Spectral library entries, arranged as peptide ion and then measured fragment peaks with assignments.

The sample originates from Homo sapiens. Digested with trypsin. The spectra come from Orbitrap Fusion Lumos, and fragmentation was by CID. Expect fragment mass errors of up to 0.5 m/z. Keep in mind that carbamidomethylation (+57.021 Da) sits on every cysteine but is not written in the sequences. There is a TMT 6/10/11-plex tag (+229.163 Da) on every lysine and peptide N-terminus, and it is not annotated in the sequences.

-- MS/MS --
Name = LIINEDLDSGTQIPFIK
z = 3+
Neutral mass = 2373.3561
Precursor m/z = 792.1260
peak_mz, I(rel), label
351.2, 57, 
376.3, 81, y1
603.6, 51, 
636.3, 79, y3
683.1, 74, 
684.0, 181, 
692.2, 108, b11-18^2+
701.0, 98, b11^2+
701.7, 53, 
725.4, 60, 
733.5, 812, y4
734.5, 324, y4 isotope
735.6, 57, 
738.5, 51, 
739.5, 52, 
753.1, 267, 
756.2, 212, b12-18^2+
759.3, 82, 
764.9, 74, b12^2+
774.3, 129, 
783.4, 228, 
809.5, 184, 
810.5, 176, 
811.5, 112, 
812.6, 343, b5 or b13-18^2+
821.7, 1000, b13^2+
822.7, 112, 
846.6, 58, 
918.7, 56, 
953.8, 152, 
963.1, 71, 
1000.3, 176, b16^2+
1008.6, 129, 
1009.6, 117, 
1010.6, 65, 
1040.7, 71, b7
1041.7, 115, 
1042.6, 103, 
1043.7, 59, 
1155.7, 67, b8
Certainty: very high, 99%

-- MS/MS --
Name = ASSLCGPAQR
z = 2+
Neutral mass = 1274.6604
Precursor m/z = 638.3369
peak_mz, I(rel), label
230.2, 374, 
273.3, 171, a1
301.3, 257, b1
388.2, 206, b2
447.3, 116, a3
451.6, 134, 
457.2, 125, b3-18
475.3, 172, b3
511.3, 178, y5-17
528.3, 361, y5
560.3, 127, 
574.3, 91, 
584.6, 97, 
588.3, 361, b4
593.0, 292, 
595.2, 129, 
606.3, 126, 
607.3, 95, 
617.3, 288, 
620.5, 248, 
623.5, 282, 
629.5, 638, precursor-18^2+
688.4, 324, y6
720.2, 136, 
740.9, 92, 
748.4, 719, b5
787.5, 87, 
801.5, 115, y7
805.4, 768, b6
888.4, 323, y8
973.5, 358, b8
975.5, 1000, y9
990.5, 103, 
1046.6, 343, 
1101.5, 400, b9
1103.1, 103, 
1117.5, 394, 
1118.5, 581, 
1119.6, 659, 
1121.6, 794, 
Certainty: very high, 99%

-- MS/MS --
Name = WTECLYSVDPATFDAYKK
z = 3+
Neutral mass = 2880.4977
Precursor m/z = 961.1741
peak_mz, I(rel), label
376.3, 45, y1
484.6, 175, y4^2+
666.1, 72, y7^2+
733.5, 29, y2
741.0, 32, 
742.0, 43, 
750.2, 1000, y9^2+
751.0, 323, 
752.1, 33, 
806.3, 37, b4
807.7, 110, y10^2+
901.3, 36, 
919.4, 47, b5
920.4, 35, 
926.2, 29, 
929.5, 29, 
940.7, 77, 
944.0, 35, 
982.5, 40, 
1019.3, 39, 
1039.1, 31, 
1082.6, 82, b6 or y5
1083.5, 72, 
1084.5, 34, 
1119.3, 39, 
1170.5, 39, 
1233.9, 31, y17^2+
1250.5, 38, b8-18
1251.7, 38, 
1254.4, 52, 
1328.1, 29, 
1343.7, 29, 
1355.8, 29, 
1363.3, 120, 
1364.5, 59, 
1365.4, 73, 
1383.6, 209, b9
1384.7, 222, y8-17
1385.7, 150, y8-17 isotope
1386.7, 42, 
Certainty: very high, 99%